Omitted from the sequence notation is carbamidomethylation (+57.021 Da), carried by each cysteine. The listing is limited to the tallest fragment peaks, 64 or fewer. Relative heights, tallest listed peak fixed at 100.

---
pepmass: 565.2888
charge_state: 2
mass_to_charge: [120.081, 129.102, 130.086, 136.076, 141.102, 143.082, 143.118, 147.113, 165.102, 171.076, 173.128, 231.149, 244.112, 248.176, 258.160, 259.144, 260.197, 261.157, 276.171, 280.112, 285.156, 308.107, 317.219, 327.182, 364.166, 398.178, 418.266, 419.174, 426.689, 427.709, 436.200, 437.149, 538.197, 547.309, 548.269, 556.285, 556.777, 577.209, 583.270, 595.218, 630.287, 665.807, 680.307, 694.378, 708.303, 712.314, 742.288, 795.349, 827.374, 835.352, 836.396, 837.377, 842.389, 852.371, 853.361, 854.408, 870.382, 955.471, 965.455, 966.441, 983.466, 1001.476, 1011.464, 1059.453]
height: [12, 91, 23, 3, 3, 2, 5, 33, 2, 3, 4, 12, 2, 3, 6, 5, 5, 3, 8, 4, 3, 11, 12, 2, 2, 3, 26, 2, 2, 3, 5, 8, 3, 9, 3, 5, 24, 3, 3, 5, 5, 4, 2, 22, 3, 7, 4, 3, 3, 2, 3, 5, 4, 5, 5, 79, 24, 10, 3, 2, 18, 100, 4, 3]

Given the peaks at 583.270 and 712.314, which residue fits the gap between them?
The observed gap, 129.044, agrees with the residue mass of glutamate (E), 129.043.

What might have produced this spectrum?
KFCFETGIK
Certainty: near certain

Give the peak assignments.
120.08 = immonium F, 129.10 = y1-18, 130.09 = y1-17, 147.11 = y1, 248.18 = a2, 258.16 = b2-18, 259.14 = b2-17, 260.20 = y2, 276.17 = b2, 280.11 = int(FC-28), 308.11 = int(FC), 317.22 = y3, 398.18 = b6-18^2, 418.27 = y4, 419.17 = b3-17, 426.69 = b7-18^2, 427.71 = y7^2, 436.20 = b3, 437.15 = int(CFE), 538.20 = int(CFET), 547.31 = y5, 556.29 = precursor-18^2, 556.78 = precursor-17^2, 583.27 = b4, 694.38 = y6, 712.31 = b5, 795.35 = b6-18, 836.40 = y7-18, 837.38 = y7-17, 842.39 = a7, 852.37 = b7-18, 853.36 = b7-17, 854.41 = y7, 870.38 = b7, 955.47 = a8, 965.46 = b8-18, 966.44 = b8-17, 983.47 = b8, 1001.48 = y8